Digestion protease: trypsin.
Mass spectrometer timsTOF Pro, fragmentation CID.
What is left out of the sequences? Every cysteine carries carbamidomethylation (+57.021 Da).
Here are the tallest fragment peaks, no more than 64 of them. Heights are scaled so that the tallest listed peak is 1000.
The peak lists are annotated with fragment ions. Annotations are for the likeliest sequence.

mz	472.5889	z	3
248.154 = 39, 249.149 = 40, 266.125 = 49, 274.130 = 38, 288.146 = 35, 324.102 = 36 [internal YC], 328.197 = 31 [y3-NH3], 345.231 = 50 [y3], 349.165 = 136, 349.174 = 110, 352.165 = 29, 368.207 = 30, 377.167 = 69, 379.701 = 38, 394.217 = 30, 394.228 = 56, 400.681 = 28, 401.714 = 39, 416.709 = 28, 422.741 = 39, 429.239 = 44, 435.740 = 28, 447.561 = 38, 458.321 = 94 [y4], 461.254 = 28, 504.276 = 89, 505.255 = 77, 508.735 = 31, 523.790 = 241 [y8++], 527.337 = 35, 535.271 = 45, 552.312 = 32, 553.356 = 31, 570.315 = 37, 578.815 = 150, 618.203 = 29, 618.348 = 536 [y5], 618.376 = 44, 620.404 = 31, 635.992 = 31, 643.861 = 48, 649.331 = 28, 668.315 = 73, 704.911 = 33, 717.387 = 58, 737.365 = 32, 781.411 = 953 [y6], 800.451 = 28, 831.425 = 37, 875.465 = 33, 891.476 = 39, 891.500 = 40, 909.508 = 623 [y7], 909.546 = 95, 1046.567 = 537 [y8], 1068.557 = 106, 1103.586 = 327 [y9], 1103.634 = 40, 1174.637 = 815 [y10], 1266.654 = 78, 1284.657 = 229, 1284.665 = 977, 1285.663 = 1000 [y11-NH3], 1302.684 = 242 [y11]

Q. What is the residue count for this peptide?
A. 12 residues in total.

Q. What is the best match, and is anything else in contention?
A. LQAGHKYCLLGR (prob. 0.99)